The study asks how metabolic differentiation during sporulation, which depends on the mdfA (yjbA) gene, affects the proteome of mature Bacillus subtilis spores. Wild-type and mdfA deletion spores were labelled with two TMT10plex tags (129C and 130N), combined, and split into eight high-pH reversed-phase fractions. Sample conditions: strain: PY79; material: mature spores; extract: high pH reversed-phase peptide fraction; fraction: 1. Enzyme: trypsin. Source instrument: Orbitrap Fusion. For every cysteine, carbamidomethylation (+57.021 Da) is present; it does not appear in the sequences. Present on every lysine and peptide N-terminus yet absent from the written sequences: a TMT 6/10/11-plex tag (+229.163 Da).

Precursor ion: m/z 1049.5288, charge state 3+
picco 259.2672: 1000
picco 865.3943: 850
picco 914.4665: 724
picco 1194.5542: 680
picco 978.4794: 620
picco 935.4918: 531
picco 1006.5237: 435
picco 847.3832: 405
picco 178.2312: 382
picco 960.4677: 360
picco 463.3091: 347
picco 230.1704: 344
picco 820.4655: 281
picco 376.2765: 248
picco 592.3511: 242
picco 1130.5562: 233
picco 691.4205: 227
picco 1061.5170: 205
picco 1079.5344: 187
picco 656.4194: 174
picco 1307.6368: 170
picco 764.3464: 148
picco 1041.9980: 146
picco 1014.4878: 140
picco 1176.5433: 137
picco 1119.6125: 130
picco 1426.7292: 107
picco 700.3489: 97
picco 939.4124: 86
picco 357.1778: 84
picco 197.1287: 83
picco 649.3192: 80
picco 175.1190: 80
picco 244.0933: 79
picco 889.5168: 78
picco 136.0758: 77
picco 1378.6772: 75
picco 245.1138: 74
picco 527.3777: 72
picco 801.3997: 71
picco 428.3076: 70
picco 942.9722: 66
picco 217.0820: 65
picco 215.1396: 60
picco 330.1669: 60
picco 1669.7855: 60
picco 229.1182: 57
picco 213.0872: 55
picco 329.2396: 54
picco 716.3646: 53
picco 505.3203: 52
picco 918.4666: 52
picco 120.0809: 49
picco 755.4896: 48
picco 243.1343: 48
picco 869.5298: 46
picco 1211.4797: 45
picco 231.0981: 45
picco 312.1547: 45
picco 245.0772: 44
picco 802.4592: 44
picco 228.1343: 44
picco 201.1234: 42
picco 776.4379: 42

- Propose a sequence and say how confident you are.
  GM(ox)SQDTITDLATEIGSYLANEVESK
Match confidence: 0.99

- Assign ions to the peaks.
  376.2765 y(1), 463.3091 y(2), 592.3511 y(3), 691.4205 y(4), 820.4655 y(5), 649.3192 b(4), 764.3464 b(5), 865.3943 b(6), 978.4794 b(7), 1079.5344 b(8), 1194.5542 b(9), 1307.6368 b(10), 1378.6772 b(11), 802.4592 y(5)-H2O, 700.3489 b(5)-CH4SO, 801.3997 b(6)-CH4SO, 847.3832 b(6)-H2O, 960.4677 b(7)-H2O, 1061.5170 b(8)-H2O, 1130.5562 b(9)-CH4SO, 1176.5433 b(9)-H2O, 197.1287 internal-TI-H2O, 201.1234 internal-DL-CO, 213.0872 internal-TE-H2O, 215.1396 internal-TI, 217.0820 internal-DT, 229.1182 internal-DL, 231.0981 internal-TE, 243.1343 internal-EI, 244.0933 internal-QD, 312.1547 internal-DTI-H2O, 330.1669 internal-DTI, 136.0758 imm(Y), 230.1704 cleaved tag

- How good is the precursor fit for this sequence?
  The error is -3.1 ppm, given a calculated m/z of 1049.5320.

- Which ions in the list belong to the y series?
  y1, y2, y3, y4 and y5.

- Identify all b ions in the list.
  b4, b5, b6, b7, b8, b9, b10 and b11.

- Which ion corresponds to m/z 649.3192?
  The signal at m/z 649.3192 is annotated b(4): the first 4 residues (GMSQ), charge 1+.